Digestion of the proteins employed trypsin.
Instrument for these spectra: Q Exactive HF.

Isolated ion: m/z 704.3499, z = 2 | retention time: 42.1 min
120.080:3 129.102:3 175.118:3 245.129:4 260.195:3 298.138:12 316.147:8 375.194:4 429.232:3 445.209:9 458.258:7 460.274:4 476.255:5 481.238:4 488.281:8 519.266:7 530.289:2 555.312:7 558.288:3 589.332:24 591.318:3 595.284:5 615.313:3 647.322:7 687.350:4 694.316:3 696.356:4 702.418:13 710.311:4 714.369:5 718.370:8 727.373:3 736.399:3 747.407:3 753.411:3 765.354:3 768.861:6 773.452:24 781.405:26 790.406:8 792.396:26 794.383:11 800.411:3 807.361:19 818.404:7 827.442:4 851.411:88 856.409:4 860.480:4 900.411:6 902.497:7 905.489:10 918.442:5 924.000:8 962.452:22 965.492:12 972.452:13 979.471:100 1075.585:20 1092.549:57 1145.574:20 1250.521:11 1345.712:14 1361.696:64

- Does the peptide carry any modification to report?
  No modifications to list.

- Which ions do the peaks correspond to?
  175.118 (y1), 519.266 (y4), 647.322 (y5), 794.383 (y6), 851.411 (y7), 979.471 (y8), 1092.549 (y9), 316.147 (b3), 429.232 (b4), 962.452 (y8-NH3), 481.238 (y8-H2O(2+)), 298.138 (b3-H2O), 120.080 (imm F)

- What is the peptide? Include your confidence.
  DSIIQGFQWGTR, probability 99%

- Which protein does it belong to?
  SNU114 homolog (PPAR00522_LOCUS5421, A0A7S0YGH6, Polytomella parva), residues 348 to 359.

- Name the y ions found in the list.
  y1, y4, y5, y6, y7, y8 and y9.

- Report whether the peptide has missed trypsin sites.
  Zero.

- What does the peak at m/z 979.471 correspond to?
  The ion y8 accounts for m/z 979.471: the last 8 residues (QGFQWGTR), charge 1+.